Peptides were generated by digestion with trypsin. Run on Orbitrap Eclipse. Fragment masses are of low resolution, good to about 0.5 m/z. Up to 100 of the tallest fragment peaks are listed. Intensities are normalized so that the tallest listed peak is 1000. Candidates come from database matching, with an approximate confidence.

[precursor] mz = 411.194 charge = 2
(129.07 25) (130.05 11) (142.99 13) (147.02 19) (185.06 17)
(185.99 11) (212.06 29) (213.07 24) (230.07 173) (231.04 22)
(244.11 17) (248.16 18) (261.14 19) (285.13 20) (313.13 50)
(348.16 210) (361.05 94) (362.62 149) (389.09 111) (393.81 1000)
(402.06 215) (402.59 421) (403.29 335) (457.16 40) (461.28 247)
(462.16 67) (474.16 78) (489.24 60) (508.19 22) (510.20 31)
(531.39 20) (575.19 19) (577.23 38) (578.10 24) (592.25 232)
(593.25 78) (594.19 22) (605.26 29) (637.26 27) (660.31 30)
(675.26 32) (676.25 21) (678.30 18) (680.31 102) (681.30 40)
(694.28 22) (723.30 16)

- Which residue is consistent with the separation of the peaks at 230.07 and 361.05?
  The step is 130.98; methionine (M) has residue mass 131.04 and matches it.

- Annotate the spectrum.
  261.14 is y2 +NK, 348.16 is y3 +S, 461.28 is y4 +L, 592.25 is y5 +M, 230.07 is b2 +DN, 361.05 is b3 +M, 474.16 is b4 +L, 675.26 is b6 +SN, 129.07 is y1-H2O, 212.06 is b2-H2O, 457.16 is b4-NH3, 402.59 is parent-H2O^2, 462.16 is y4 iso1, 593.25 is y5 iso1

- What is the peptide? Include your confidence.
  * DNMLSNK [secure]

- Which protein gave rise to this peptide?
  Transcription elongation factor SPT5 (SPT5, P27692), residues 759 to 765.

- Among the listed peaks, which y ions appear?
  y2, y3, y4 and y5.

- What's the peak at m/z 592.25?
  At m/z 592.25 the ion is y5, which denotes the last 5 residues (MLSNK), charge 1+.